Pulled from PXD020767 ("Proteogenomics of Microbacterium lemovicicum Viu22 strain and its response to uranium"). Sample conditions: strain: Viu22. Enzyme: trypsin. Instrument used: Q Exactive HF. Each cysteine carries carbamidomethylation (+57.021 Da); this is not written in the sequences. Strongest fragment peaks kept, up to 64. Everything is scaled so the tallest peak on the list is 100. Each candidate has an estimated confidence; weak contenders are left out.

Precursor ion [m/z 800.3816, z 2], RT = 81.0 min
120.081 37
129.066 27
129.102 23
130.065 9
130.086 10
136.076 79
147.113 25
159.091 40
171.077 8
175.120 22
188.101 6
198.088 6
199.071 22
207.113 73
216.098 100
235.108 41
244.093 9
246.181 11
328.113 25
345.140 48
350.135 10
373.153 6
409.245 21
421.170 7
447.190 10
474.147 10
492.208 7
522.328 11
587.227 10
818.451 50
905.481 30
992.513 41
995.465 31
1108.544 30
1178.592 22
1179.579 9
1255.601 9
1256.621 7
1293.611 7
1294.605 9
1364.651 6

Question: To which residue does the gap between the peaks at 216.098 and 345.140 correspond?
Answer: The gap equals 129.042 and corresponds to glutamate (E), which has a residue mass of 129.043.

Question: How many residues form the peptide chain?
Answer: Residues: 13.

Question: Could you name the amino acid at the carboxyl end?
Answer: Residue: lysine (K).

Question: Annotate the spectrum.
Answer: b2 at 216.10, imm Y at 136.08, b3 at 345.14, imm F at 120.08, y8 at 995.47, y9 at 1108.54, b3-17 at 328.11, y1 at 147.11, y1-18 at 129.10, b2-17 at 199.07, y3 at 409.25, y4 at 522.33, y2 at 246.18, int(DDQD) at 474.15, y1-17 at 130.09, int(NE) at 244.09, b4 at 492.21, a2 at 188.10, b2-18 at 198.09

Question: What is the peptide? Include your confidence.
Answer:
#1 TNEFLDDQDLYVK, near certain
Another precursor seems to contribute: AYADWSSPVNAVYR/2 at m/z 799.88, with y1 at 175.12, b2 at 235.11, b4 at 421.17, y7 at 818.45, y8 at 905.48, y9 at 992.51, y10 at 1178.59, y12 at 1364.65